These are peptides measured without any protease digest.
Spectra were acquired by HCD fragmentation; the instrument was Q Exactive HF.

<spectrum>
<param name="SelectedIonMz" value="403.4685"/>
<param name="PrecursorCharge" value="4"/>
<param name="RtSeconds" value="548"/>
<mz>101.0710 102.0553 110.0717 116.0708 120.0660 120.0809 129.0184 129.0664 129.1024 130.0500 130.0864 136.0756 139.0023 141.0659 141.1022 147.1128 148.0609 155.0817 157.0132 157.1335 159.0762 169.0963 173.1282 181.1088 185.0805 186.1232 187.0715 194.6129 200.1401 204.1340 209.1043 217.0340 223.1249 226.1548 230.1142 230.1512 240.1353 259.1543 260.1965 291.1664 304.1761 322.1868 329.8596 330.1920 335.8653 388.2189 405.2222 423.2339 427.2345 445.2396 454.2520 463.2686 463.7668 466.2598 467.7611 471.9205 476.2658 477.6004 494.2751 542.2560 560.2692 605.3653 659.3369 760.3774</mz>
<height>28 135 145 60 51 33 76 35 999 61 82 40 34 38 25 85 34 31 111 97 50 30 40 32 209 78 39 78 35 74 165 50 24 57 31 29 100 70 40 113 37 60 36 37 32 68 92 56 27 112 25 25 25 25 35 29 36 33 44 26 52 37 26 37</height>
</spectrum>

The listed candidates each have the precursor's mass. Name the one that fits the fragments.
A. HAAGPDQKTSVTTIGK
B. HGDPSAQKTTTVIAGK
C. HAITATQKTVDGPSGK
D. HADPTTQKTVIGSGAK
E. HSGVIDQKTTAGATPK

C; HAITATQKTVDGPSGK. How many b and y ions does each candidate match? 3 for A, 2 for B, 14 for C, 3 for D and 2 for E.

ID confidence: 0.99
Ions assigned: Q immonium at 101.0710, H immonium at 110.0717, y1-H2O at 129.1024, y1-NH3 at 130.0864, y1 at 147.1128, a2 at 181.1088, y2-H2O at 186.1232, y4 2+ at 194.6129, y2 at 204.1340, b2 at 209.1043, y5 2+ at 223.1249, y3 at 291.1664, b3-H2O at 304.1761, b3 at 322.1868, y4 at 388.2189, b4-H2O at 405.2222, b4 at 423.2339, y5-H2O at 427.2345, y5 at 445.2396, b9-H2O 2+ at 467.7611, b5-H2O at 476.2658, b5 at 494.2751, y6-H2O at 542.2560, y6 at 560.2692, y7 at 659.3369, y8 at 760.3774